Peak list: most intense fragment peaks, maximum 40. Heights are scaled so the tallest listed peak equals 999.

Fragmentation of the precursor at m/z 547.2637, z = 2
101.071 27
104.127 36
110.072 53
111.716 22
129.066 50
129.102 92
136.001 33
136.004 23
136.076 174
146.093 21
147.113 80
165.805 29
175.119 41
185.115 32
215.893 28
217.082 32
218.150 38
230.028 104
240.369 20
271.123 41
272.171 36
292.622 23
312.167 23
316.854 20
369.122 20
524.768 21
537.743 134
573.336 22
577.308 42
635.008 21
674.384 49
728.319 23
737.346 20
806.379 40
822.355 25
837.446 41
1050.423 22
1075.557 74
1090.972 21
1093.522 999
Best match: MRGGDTFGPR
Confidence: 0.90
Lower-ranked matches: none close
PTMs: none
Theoretical neutral mass: 1092.5135 Da
Error: -0.6 ppm
Matched intensity: 47%
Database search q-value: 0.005
Species: Mus musculus
Precursor neutral mass: 1092.513 Da
Stretches of unproven order: M1-R2, G3-D5, T6-G8
Fragment ions:
101.071 27 ?
104.127 36 ?
110.072 53 ?
111.716 22 ?
129.066 50 ?
129.102 92 ?
136.001 33 ?
136.004 23 ?
136.076 174 ?
146.093 21 ?
147.113 80 ?
165.805 29 ?
175.119 41 y1+
185.115 32 ?
215.893 28 ?
217.082 32 ?
218.150 38 ?
230.028 104 ?
240.369 20 ?
271.123 41 b2-NH3+
272.171 36 y2+
292.622 23 ?
312.167 23 y3-NH3+
316.854 20 ?
369.122 20 ?
524.768 21 ?
537.743 134 ?
573.336 22 ?
577.308 42 y5+
635.008 21 ?
674.384 49 ?
728.319 23 ?
737.346 20 ?
806.379 40 y8+
822.355 25 b8+
837.446 41 ?
1050.423 22 ?
1075.557 74 ?
1090.972 21 ?
1093.522 999 precursor+

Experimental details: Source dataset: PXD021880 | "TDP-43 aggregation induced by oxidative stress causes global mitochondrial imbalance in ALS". The origin of the sample is Mus musculus. The peptides come from proteins digested with trypsin. Mass spectrometer used: Q Exactive HF. Fragment peaks have been charge-reduced to 1+ wherever their charge could be determined.